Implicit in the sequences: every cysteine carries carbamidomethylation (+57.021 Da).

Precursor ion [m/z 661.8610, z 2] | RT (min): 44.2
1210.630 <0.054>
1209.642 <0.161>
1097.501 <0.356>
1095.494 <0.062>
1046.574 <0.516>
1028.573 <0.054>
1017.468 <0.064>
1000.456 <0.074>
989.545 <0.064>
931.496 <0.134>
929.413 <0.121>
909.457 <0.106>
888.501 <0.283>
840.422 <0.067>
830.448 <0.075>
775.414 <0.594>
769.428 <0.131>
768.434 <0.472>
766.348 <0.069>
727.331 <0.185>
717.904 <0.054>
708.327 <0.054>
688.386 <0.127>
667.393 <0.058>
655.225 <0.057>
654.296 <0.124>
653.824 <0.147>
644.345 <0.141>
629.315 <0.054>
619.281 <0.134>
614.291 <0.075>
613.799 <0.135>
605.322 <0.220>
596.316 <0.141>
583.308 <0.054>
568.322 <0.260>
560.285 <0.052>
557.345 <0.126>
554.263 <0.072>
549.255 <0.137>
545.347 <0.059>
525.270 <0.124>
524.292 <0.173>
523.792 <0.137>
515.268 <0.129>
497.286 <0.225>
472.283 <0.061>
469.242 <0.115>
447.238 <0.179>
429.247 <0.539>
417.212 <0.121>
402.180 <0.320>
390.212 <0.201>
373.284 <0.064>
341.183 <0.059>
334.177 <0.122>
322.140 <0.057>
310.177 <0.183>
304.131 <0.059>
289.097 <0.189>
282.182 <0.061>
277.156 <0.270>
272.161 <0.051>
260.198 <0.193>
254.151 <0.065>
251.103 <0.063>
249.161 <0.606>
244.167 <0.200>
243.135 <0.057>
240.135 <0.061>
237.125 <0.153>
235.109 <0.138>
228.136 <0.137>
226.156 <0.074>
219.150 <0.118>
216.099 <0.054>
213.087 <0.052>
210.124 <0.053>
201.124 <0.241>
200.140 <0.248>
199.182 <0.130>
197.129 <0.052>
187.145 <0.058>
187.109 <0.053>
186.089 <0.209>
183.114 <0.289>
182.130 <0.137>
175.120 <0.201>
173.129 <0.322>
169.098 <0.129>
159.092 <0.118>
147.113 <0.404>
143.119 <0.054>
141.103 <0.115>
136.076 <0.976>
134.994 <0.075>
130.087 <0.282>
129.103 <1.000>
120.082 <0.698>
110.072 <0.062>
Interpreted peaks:
129.103 → y1-H2O
130.087 → y1-NH3
136.076 → immonium Y
147.113 → y1
200.140 → y2-H2O
201.124 → y2-NH3
249.161 → a2
254.151 → int GTI-H2O
272.161 → int GTI
277.156 → b2
304.131 → int YGT-H2O
322.140 → int YGT
334.177 → b3
417.212 → b4-H2O
429.247 → y4
515.268 → y10-NH3 2+
523.792 → y10 2+
524.292 → y10 2+ M+1
557.345 → y5
596.316 → y11-H2O 2+
605.322 → y11 2+
688.386 → y6
775.414 → y7
888.501 → y8
989.545 → y9
1028.573 → y10-H2O
1046.574 → y10
1209.642 → y11
Peptide matches: {"IYGTISMKPNAK": "99%"}
Formula: C59H99N15O17S
Mass error: +0.8 ppm
Matched intensity: 45%
Bond coverage: 9 of 11
Precursor neutral mass: 1321.707 Da

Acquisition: Species sampled: Homo sapiens. Fragmentation = HCD.